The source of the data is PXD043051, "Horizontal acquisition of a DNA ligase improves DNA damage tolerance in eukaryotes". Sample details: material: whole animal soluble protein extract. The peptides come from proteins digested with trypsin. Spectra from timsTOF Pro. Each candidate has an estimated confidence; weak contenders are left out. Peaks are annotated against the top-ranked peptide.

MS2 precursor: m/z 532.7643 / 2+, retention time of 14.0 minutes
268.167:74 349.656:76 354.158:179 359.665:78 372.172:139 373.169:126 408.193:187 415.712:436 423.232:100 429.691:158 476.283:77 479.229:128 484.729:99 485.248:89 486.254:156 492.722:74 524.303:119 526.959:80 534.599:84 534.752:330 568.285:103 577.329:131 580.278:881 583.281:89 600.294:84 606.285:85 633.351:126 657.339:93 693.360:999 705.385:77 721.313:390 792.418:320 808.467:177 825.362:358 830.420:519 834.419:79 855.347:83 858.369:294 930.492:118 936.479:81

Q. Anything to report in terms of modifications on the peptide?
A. Yes, modified as follows: carbamidomethylation on C7.

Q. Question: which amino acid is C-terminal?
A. Lysine (K)

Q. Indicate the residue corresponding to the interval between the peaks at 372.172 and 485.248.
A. The gap equals 113.076 and corresponds to leucine or isoleucine (L/I), which has a residue mass of 113.084.

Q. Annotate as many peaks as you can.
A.
b3-H2O	354.158
b3	372.172
y3	408.193
y7++	415.712
internal HITA	423.232
y4	479.229
b4	485.248
b5-H2O	568.285
y5	580.278
b6	657.339
y6	693.360
y7	830.420

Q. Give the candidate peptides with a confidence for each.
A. SFHITAC[+57.0215]TK
Posterior probability: 99%
Another precursor seems to contribute: C[+57.0215]LSQTSTLR, 2+, precursor 533.27. Ions: y4 476.283, y5 577.329, y6 705.385, y7 792.418